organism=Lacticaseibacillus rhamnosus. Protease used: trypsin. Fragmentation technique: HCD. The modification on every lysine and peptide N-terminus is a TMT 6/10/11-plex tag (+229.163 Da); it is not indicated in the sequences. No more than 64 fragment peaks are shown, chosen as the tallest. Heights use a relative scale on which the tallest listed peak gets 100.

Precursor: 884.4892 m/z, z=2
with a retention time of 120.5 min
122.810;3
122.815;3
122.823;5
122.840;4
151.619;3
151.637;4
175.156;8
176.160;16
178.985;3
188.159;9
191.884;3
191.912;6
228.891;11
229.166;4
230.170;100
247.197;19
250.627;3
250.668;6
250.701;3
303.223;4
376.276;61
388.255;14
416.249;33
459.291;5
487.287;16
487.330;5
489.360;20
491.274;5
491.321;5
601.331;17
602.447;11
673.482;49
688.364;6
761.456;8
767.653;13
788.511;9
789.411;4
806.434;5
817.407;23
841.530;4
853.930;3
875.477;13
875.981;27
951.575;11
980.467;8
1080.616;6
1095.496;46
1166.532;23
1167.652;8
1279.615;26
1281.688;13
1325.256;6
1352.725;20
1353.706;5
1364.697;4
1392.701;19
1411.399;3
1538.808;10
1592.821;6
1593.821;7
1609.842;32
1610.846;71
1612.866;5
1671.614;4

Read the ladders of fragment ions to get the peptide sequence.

Precursor record: m/z 884.4892 | charge 2+ | neutral mass 1766.964 Da.

y ladder (C-terminus first), start = water + proton (19.018):
y1 376.276: +357.258 = K(+229.16)
y2 489.360: +113.084 = L/I
y3 602.447: +113.087 = L/I
y4 673.482: +71.035 = A
y5 788.511: +115.029 = D
y6 951.575: +163.064 = Y
y7 1080.616: +129.041 = E
y8 1167.652: +87.036 = S
y9 1281.688: +114.036 = N
y10 1352.725: +71.037 = A
From the final y ion to the full peptide (MH+): 415.25 = W with the terminal +229.16

From a start of one proton (1.007), the b ions read from the N-terminal end:
b1 416.249: +415.242 = W with the terminal +229.16
b2 487.287: +71.038 = A
b3 601.331: +114.044 = N
b4 688.364: +87.033 = S
b5 817.407: +129.043 = E
b6 980.467: +163.060 = Y
b7 1095.496: +115.029 = D
b8 1166.532: +71.036 = A
b9 1279.615: +113.083 = L/I
b10 1392.701: +113.086 = L/I
Beyond the last b ion, up to the whole peptide (MH+, less water): 357.26 = K(+229.16)

The match is the peptide WANSEYDALIK. Its calculated mass is 1766.961 Da. Note that the steps do not separate L from I.

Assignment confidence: confident
Fragment annotation: 230.170 = intact tag, 376.276 = y1, 673.482 = y4, 1095.496 = b7, 416.249 = b1, 875.981 = p-17^2+, 1279.615 = b9, 817.407 = b5, 1166.532 = b8, 489.360 = y2, 1352.725 = y10, 1392.701 = b10, 601.331 = b3, 487.287 = b2, 388.255 = a1, 1281.688 = y9, 875.477 = p-18^2+, 951.575 = y6, 602.447 = y3, 788.511 = y5, 1167.652 = y8, 980.467 = b6, 688.364 = b4, 1080.616 = y7, 459.291 = a2, 789.411 = a5